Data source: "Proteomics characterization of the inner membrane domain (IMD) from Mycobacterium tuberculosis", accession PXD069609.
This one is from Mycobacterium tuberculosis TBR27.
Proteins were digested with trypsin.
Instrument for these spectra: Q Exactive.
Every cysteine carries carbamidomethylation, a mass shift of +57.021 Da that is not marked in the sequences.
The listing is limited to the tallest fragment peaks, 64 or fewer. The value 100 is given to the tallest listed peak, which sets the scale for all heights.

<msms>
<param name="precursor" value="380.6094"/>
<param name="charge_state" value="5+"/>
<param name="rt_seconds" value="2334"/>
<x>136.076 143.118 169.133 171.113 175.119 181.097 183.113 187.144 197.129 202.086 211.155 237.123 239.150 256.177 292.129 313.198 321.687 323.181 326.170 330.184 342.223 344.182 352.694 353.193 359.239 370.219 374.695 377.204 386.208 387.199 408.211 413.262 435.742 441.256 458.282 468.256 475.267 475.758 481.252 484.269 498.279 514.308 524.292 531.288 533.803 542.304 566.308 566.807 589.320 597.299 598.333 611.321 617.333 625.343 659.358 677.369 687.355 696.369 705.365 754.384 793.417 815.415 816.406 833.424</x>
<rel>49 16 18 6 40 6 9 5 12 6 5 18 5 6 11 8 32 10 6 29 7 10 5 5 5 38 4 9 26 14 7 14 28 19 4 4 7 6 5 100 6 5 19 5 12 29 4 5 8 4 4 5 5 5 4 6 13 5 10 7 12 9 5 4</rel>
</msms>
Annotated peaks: 136.076 (immonium Y), 169.133 (internal VP-CO), 175.119 (y1), 197.129 (internal VP), 239.150 (b2-NH3), 256.177 (b2), 292.129 (internal YQ), 313.198 (b3), 321.687 (y5++), 323.181 (y8+++), 326.170 (internal PVE), 342.223 (a4), 344.182 (b7-H2O++), 370.219 (b4), 377.204 (p-NH3^5), 386.208 (y6++), 387.199 (y3), 408.211 (b8-H2O++), 413.262 (a5), 435.742 (y7++), 441.256 (b5), 468.256 (internal VRPD), 475.267 (y8-H2O++), 475.758 (y8-NH3++), 484.269 (y8++), 514.308 (a6), 524.292 (b6-H2O), 533.803 (y9++), 542.304 (b6), 589.320 (y10-NH3++), 625.343 (y5-NH3), 677.369 (a7), 687.355 (b7-H2O), 705.365 (b7), 754.384 (y6-NH3), 815.415 (b8-H2O), 816.406 (b8-NH3), 833.424 (b8)
Likeliest peptide: RVGGATYQVPVEVRPDR
Estimated confidence: firm, 99%
Formula: C82H135N27O25 | Error: -0.9 ppm | Explained intensity: 77% | Bonds covered: 13 of 16 | Neutral mass: 1898.011 Da | Order not shown by the fragments: R1-V2, V13-R14, P15-D16